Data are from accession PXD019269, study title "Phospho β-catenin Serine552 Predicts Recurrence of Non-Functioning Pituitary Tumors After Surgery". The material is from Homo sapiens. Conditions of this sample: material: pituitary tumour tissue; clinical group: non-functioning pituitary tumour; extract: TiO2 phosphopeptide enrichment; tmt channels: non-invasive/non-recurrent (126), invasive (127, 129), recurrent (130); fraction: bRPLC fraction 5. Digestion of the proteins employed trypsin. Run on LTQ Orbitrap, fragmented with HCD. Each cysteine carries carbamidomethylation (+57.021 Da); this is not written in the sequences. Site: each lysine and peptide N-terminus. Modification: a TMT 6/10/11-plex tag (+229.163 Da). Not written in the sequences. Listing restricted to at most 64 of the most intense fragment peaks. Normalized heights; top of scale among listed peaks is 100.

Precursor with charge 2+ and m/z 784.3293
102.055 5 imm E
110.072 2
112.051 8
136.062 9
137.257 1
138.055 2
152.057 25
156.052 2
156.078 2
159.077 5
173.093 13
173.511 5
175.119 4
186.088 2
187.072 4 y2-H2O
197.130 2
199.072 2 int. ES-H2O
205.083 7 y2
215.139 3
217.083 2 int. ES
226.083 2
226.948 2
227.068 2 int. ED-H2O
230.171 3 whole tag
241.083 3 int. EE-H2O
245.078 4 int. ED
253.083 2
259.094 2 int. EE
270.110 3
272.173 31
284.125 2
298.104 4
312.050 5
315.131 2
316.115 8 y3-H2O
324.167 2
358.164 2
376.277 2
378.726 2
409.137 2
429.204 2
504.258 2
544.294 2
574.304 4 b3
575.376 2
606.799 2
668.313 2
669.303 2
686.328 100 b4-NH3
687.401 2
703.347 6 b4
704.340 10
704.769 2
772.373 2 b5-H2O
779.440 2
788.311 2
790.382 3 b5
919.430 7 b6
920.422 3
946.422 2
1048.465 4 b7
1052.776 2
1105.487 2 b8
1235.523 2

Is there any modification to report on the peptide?
The answer is no.

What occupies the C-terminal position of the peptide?
Alanine (A).

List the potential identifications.
SQEESEEGEEDA [90%]

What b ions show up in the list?
b3, b4, b5, b6, b7 and b8.

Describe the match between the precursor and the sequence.
Theoretical m/z 784.3259; mass error +4.4 ppm.

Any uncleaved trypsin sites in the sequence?
No site was missed.